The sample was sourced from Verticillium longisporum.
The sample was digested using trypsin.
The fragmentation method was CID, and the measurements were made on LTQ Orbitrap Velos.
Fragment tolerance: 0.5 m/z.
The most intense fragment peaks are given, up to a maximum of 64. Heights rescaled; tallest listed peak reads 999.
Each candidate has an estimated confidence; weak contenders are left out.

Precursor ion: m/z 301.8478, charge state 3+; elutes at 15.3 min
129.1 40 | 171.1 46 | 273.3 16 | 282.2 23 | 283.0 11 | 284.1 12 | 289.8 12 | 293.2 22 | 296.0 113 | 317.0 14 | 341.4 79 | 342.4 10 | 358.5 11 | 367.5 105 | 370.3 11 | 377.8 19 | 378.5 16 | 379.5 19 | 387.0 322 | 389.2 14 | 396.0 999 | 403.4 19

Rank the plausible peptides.
IGTYKPPK
Est. probability: 0.99

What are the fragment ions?
- 129.1: y1-H2O
- 171.1: b2
- 282.2: b5 2+
- 296.0: parent-H2O 3+
- 341.4: y3
- 367.5: y6 2+
- 387.0: y7-H2O 2+
- 396.0: y7 2+

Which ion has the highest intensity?
That peak, m/z 396.0, is y7 2+: the last 7 residues (GTYKPPK), charge 2+.

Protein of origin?
SCP domain-containing protein (BN1723_003699, A0A0G4M9I4), residues 198 to 205 (not unique: other genes encoding it, 4).